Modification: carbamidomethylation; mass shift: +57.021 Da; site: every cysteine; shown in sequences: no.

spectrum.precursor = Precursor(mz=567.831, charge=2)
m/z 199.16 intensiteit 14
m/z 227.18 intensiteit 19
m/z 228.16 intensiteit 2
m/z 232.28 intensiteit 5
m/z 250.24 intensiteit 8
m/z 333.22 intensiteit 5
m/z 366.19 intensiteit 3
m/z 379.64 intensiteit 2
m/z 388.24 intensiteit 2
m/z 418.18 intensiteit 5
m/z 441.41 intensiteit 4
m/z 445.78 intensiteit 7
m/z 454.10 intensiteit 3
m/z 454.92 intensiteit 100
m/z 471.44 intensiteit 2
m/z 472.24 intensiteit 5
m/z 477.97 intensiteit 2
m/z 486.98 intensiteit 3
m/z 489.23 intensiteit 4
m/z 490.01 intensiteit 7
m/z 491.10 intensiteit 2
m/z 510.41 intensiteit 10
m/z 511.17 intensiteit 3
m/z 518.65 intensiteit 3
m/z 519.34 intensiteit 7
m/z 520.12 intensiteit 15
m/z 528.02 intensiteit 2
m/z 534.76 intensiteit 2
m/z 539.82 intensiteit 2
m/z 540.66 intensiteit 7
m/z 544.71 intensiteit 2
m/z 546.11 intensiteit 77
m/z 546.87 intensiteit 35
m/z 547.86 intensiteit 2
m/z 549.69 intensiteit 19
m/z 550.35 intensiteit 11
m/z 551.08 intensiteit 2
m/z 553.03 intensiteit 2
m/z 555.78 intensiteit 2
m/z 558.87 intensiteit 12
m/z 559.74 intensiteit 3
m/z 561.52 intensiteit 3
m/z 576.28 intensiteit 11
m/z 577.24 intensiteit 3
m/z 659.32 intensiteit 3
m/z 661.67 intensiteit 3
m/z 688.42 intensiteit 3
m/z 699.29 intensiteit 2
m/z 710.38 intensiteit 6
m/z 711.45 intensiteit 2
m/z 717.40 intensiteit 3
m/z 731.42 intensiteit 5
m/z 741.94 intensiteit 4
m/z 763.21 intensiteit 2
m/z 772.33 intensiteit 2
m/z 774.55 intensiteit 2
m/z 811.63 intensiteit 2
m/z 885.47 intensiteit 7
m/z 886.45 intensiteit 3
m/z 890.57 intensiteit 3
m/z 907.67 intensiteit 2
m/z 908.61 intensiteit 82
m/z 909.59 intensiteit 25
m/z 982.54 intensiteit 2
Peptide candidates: {"PEPTK(+6)SAPAPK(+6)": "confident, 99%"}
PTMs: a heavy SILAC label on K5 and a heavy SILAC label on K11
Cleavages seen: 7 of 10
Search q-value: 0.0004
Protein: Histone H2B type 1-M (H2bc14, P10854)
Protein's organism: Mus musculus
Stretches of unproven order: P1-E2, P3-T4, P8-A9
Annotated peaks: 250.24 = y2, 418.18 = y4, 489.23 = y5, 576.28 = y6, 710.38 = y7, 908.61 = y9, 454.92 = y9²⁺, 227.18 = b2, 717.40 = b7, 885.47 = b9, 982.54 = b10, 472.24 = y5-NH3, 890.57 = y9-H2O, 510.41 = y10-H2O²⁺, 699.29 = b7-H2O, 199.16 = a2, 558.87 = precursor-H2O²⁺, 577.24 = y6 iso1, 711.45 = y7 iso1, 886.45 = b9 iso1, 909.59 = y9 iso1

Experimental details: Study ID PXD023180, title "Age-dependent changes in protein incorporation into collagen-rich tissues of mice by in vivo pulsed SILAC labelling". The sample comes from Mus musculus. Recorded for this sample: treatment: pulsed SILAC heavy lysine diet. The digesting enzyme was trypsin. The fragmentation method was CID. Low-resolution MS/MS; allow 0.5 m/z on fragment masses.